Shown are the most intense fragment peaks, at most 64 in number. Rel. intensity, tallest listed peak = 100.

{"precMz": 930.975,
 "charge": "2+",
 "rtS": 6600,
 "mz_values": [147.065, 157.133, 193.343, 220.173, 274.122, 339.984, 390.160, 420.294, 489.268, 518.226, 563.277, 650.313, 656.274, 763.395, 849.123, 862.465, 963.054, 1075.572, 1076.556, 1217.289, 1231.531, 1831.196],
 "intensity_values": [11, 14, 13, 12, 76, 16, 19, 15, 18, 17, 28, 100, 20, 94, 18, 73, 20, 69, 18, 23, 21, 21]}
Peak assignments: 563.28 y7+, 650.31 y8+ +S, 763.40 y9+ +I, 862.47 y10+ +V, 1075.57 y12+ +NV, 274.12 b2+ +IC[Carbamidomethyl], 656.27 b6-NH3+
Possible peptides: {"IC[Carbamidomethyl]VENGLNVVISGGTGSGK": "90%"}
PTMs: carbamidomethylation on C2 | Molecular formula: C77H133N23O28S | Calculated mass: 1859.9411 Da | Share of listed intensity explained: 64% | Order taken from the database: I1-C2, V3-L7, N8-V9, G13-K19

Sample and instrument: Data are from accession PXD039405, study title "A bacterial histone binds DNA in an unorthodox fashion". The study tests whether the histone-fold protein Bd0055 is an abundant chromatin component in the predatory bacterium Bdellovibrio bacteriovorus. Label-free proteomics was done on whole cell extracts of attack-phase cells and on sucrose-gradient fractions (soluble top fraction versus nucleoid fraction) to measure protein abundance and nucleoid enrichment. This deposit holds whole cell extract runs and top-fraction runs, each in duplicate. Recorded for this sample: organism: Bdellovibrio bacteriovorus; material: cells; extract: whole cell extract; method: Q Exactive, HCD, 120 min gradient. Protein cleavage by trypsin. The experiment used HCD for fragmentation.